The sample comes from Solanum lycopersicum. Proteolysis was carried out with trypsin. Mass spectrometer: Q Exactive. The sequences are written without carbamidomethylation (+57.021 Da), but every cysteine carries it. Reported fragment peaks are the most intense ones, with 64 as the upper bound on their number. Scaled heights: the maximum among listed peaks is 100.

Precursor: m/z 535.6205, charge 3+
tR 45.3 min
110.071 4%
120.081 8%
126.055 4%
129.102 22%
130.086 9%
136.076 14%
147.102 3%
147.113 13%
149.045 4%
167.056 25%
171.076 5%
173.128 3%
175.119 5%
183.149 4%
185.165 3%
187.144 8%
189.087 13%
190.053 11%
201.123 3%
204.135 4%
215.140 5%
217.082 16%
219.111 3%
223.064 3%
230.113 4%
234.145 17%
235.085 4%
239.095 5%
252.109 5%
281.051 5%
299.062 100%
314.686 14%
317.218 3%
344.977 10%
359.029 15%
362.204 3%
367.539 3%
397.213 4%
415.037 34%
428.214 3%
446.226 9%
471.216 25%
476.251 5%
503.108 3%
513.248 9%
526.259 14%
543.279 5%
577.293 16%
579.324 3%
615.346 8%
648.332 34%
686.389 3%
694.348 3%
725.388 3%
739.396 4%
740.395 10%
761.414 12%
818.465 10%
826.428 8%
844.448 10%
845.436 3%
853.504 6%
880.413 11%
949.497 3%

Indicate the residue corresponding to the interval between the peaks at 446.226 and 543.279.
The difference is 97.053, which corresponds to proline (P), residue mass 97.053.

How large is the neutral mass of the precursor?
A neutral mass of 1603.840 Da follows from (m/z − 1.00728) × 3.

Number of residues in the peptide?
The peptide has 16 residues.

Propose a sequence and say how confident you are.
TTKDPISTLATNGASK
Probability: 0.99

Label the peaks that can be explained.
129.102 y1-H2O+; 130.086 y1-NH3+; 147.113 y1+; 230.113 y5-NH3++; 234.145 y2+; 362.204 y4+; 428.214 b4-H2O+; 446.226 b4+; 476.251 y5+; 543.279 b5+; 577.293 y6+; 648.332 y7+; 725.388 b7-H2O+; 761.414 y8+; 826.428 b8-H2O+; 844.448 b8+; 845.436 y9-NH3+; 949.497 y10+

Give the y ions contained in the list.
y1, y2, y4, y5, y6, y7, y8 and y10.

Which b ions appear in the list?
b4, b5 and b8.